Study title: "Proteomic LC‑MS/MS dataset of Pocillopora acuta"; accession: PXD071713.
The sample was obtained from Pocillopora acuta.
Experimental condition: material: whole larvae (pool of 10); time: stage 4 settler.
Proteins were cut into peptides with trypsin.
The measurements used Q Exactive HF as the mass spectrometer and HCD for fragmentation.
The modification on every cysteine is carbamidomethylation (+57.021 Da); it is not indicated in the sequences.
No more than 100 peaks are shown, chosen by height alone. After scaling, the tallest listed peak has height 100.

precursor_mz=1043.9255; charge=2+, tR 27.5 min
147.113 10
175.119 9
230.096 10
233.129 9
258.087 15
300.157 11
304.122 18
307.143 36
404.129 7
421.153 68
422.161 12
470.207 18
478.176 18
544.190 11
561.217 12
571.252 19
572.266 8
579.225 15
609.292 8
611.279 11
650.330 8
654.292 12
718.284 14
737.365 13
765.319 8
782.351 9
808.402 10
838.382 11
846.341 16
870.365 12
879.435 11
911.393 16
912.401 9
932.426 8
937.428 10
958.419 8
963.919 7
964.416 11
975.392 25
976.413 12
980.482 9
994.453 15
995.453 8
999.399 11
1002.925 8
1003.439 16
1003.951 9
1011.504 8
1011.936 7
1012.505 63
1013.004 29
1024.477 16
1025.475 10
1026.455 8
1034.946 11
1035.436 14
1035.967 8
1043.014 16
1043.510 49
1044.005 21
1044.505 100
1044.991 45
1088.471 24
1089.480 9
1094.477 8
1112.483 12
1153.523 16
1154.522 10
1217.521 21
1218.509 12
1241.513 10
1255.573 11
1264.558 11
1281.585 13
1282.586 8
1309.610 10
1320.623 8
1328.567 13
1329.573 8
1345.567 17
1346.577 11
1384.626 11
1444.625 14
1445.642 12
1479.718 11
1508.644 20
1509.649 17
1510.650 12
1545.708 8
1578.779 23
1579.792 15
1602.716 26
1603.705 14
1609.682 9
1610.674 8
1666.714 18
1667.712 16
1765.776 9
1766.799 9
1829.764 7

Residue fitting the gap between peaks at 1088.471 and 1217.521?
Taking the difference yields 129.050, in agreement with glutamate (E), residue mass 129.043.

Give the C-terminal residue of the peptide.
That is lysine (K).

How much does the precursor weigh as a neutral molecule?
Multiplying (m/z − 1.00728) by 2 gives a neutral mass of 2085.836 Da.

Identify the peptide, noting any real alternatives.
1. CPYGTYQEIEQM(+15.99)TYCK (good, 90%)

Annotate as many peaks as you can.
- 147.113: y1
- 307.143: y2
- 470.207: y3
- 571.252: y4
- 718.284: y5
- 846.341: y6
- 975.392: y7
- 1088.471: y8
- 1217.521: y9
- 1345.567: y10
- 1508.644: y11
- 1609.682: y12
- 1666.714: y13
- 1829.764: y14
- 963.919: y15 2+
- 258.087: b2
- 421.153: b3
- 478.176: b4
- 579.225: b5
- 999.399: b8
- 1112.483: b9
- 1241.513: b10
- 654.292: y5-CH4SO
- 782.351: y6-CH4SO
- 911.393: y7-CH4SO
- 1024.477: y8-CH4SO
- 1153.523: y9-CH4SO
- 1281.585: y10-CH4SO
- 1328.567: y10-NH3
- 1602.716: y13-CH4SO
- 1765.776: y14-CH4SO
- 561.217: b5-H2O
- 1094.477: b9-H2O
- 230.096: a2
- 1011.936: parent-CH4SO 2+
- 1034.946: parent-H2O 2+
- 422.161: b3 isotope
- 912.401: y7-CH4SO isotope
- 964.416: y15 2+ isotope
- 1025.475: y8-CH4SO isotope
- 1089.480: y8 isotope
- 1154.522: y9-CH4SO isotope
- 1282.586: y10-CH4SO isotope
- 1329.573: y10-NH3 isotope
- 1346.577: y10 isotope
- 1509.649: y11 isotope
- 1510.650: y11 2nd isotope
- 1610.674: y12 isotope
- 1667.712: y13 isotope

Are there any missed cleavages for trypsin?
Missed sites: 0.

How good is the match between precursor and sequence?
m/z calculated: 1043.9314. Resulting error: -5.6 ppm.

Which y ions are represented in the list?
y1, y2, y3, y4, y5, y6, y7, y8, y9, y10, y11, y12, y13, y14 and y15.